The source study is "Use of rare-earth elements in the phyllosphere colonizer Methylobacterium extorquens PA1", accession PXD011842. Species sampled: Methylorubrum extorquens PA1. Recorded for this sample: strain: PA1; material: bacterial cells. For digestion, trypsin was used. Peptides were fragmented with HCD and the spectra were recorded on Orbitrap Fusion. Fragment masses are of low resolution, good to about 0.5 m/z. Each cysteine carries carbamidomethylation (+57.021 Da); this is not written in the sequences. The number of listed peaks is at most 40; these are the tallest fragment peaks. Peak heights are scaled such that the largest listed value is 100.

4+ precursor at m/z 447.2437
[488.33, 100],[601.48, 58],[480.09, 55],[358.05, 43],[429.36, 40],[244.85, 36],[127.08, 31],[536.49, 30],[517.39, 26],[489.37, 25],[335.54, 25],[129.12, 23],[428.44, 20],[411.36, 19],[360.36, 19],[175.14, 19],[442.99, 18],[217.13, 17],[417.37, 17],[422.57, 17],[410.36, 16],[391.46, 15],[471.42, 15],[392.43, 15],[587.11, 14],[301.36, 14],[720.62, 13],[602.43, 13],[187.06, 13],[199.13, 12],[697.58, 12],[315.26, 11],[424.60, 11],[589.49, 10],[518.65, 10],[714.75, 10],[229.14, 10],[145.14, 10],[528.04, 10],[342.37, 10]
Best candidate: AMKGEPTIDELIANRK, probability 0.99
Modified residues: none
Precursor mass error: +0.1 ppm
Explained intensity: 58%
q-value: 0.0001
Labelled peaks: 488.33 -> y4, 601.48 -> y5, 480.09 -> y8(2+), 358.05 -> y6(2+) or y9(3+), 244.85 -> y4(2+), 536.49 -> y9(2+), 517.39 -> b5, 489.37 -> y4+i, 129.12 -> y1-18, 175.14 -> a2, 442.99 -> p-18(4+), 417.37 -> y3, 422.57 -> y7(2+), 587.11 -> y10(2+), 301.36 -> y5(2+), 602.43 -> y5+i